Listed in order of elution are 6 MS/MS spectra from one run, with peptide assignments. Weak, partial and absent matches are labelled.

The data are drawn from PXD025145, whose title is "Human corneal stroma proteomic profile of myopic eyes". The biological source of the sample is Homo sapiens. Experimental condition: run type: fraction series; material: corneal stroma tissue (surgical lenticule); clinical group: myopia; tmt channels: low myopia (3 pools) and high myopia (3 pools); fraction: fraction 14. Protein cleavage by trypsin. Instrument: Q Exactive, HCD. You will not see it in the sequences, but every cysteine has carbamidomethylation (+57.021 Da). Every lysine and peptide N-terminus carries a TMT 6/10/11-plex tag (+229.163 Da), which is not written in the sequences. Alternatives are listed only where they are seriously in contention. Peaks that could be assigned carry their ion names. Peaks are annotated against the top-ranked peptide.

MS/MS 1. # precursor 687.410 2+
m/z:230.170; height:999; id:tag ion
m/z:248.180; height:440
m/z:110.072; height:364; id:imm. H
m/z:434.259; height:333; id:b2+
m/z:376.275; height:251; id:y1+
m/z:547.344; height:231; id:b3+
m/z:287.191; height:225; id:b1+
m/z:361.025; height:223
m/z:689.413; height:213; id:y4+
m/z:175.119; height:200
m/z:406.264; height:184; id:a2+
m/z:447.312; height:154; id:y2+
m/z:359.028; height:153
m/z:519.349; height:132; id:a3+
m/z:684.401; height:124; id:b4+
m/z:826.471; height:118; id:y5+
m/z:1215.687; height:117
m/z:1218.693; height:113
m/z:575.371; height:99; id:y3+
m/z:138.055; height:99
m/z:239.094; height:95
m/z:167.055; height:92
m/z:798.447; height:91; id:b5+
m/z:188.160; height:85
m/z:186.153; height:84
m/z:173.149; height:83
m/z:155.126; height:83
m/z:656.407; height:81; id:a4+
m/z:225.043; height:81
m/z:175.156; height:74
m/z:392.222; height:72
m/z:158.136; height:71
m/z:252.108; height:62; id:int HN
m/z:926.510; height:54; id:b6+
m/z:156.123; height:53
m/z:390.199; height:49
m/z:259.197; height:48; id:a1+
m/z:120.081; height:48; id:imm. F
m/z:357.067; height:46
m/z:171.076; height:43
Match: GFLHNQAK selected as M+1 [0.99]
Modified residues: only the fixed ones
Calculated monoisotopic mass: 1371.8029 Da
Source protein: DNA dC->dU-editing enzyme APOBEC-3A (APOBEC3A, P31941)
Measured neutral mass: 1372.805 Da (M+1 peak)

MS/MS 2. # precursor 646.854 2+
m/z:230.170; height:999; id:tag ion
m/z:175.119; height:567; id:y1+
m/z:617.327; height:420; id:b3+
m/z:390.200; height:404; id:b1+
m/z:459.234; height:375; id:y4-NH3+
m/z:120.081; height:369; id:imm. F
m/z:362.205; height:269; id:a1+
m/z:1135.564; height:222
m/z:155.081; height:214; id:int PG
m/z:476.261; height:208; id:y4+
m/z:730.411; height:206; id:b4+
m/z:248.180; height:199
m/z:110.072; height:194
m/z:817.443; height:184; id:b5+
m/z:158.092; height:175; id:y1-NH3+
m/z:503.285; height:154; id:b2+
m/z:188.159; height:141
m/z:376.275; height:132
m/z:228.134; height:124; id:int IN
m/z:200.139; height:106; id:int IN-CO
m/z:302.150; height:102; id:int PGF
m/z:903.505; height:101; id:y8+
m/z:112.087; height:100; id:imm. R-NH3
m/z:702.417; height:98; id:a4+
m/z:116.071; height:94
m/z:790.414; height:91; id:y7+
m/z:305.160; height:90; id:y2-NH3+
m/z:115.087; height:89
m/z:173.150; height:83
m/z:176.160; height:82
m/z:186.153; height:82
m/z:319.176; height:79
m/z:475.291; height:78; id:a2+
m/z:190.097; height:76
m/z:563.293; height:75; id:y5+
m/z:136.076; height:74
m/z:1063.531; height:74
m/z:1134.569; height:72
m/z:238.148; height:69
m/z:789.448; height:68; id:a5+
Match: CINLSPGFR [0.99]
Modified residues: only the fixed ones
Calculated monoisotopic mass: 1291.6910 Da
Source protein: Thrombospondin-4 (THBS4, P35443)
Measured neutral mass: 1291.693 Da

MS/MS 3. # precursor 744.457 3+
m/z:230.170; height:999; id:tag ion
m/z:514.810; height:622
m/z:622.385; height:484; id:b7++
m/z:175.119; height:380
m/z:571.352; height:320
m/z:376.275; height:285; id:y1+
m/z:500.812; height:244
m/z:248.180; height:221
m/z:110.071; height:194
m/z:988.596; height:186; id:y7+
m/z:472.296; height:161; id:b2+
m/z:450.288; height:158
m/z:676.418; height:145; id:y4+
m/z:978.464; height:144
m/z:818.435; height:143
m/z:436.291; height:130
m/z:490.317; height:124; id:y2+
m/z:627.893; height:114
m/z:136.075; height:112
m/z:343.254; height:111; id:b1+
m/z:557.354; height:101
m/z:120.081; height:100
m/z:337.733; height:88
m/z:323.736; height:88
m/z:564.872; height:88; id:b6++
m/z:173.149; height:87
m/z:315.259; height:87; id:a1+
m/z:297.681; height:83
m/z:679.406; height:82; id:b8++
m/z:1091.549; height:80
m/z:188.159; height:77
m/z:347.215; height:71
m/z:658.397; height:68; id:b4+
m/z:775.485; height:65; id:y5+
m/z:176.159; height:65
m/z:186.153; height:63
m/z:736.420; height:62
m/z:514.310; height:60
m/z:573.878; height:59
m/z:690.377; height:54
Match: LEVSLKN[Deamidated]NVVSVNK [0.99]
Modified residues: deamidation on N7
Calculated monoisotopic mass: 2230.3505 Da
Source protein: Transforming growth factor-beta-induced protein ig-h3 (TGFBI, Q15582)
Measured neutral mass: 2230.349 Da

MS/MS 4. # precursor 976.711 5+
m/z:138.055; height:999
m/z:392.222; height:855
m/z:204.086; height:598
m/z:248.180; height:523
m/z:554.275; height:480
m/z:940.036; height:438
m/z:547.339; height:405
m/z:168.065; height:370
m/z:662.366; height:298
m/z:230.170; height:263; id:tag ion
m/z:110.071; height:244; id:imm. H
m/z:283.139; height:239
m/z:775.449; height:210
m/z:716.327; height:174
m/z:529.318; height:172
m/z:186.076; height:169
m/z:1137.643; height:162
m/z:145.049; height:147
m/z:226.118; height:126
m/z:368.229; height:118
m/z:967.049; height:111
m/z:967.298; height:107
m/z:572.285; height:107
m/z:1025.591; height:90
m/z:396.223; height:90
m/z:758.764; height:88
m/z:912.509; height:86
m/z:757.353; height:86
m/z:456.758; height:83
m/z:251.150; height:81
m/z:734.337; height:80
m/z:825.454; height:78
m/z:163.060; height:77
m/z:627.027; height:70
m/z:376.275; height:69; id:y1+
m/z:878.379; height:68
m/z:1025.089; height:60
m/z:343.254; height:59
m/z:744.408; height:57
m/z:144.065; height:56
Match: ATFM[Oxidation]VGSYGPRPEEYEFLTPVEEAPKGMLARGTYHNK selected as M+3 [0.20]; ATFMVGSYGPRPEEYEFLTPVEEAPKGM[Oxidation]LARGTYHNK selected as M+3 [0.15]; ATFMVGSYGPRP[Oxidation]EEYEFLTPVEEAPKGMLARGTYHNK selected as M+3 [0.05]; ATFMVGSYGP[Oxidation]RPEEYEFLTPVEEAPKGMLARGTYHNK selected as M+3 [0.05]
Too few site-determining ions to place the modification firmly.
Measured neutral mass: 4878.519 Da (M+3 peak)

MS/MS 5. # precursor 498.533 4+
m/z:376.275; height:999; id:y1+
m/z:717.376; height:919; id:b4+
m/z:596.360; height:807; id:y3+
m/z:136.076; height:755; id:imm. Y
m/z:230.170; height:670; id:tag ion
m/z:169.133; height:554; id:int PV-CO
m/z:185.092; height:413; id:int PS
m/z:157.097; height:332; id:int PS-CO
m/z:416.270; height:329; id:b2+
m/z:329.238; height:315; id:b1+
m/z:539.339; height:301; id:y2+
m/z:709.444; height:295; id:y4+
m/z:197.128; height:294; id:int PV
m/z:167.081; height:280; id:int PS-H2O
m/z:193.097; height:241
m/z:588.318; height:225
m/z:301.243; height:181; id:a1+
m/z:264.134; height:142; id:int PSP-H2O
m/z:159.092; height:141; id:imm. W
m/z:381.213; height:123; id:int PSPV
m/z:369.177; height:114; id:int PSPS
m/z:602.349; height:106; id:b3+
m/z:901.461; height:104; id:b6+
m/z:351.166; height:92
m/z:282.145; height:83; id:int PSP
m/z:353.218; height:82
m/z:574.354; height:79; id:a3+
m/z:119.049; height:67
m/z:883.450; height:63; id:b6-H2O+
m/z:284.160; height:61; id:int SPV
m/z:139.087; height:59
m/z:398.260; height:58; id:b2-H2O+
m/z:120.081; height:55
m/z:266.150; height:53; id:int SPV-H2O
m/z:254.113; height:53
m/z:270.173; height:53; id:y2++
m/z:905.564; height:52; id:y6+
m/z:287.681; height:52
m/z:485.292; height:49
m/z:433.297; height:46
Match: VSWDPSPSPVLGYK selected as M+1 [0.99]
Modified residues: only the fixed ones
Calculated monoisotopic mass: 1989.0977 Da
Source protein: Collagen alpha-1(XII) chain (COL12A1, Q99715)
Measured neutral mass: 1990.103 Da (M+1 peak)

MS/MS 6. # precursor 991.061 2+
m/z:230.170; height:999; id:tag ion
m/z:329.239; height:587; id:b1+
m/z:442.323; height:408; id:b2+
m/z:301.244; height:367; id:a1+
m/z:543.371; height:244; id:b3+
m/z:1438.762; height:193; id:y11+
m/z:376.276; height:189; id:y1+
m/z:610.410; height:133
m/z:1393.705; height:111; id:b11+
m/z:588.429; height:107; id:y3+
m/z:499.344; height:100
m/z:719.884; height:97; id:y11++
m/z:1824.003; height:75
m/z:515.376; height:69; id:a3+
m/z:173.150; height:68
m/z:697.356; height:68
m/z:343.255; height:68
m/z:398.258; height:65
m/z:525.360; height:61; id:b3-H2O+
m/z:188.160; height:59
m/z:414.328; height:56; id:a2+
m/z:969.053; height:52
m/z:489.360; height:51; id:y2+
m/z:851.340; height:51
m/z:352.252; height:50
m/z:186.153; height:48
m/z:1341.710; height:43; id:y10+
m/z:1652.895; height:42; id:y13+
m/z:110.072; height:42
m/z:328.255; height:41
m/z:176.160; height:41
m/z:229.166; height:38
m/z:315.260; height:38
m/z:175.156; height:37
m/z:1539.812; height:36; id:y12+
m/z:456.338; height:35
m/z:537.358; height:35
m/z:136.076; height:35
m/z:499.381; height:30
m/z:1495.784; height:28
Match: VLTPPMGTVMDVLK with a sodium ion in place of a proton (+21.982 Da); the site is not settled [0.90]
Source protein: Transforming growth factor-beta-induced protein ig-h3 (TGFBI, Q15582)
Measured neutral mass: 1980.107 Da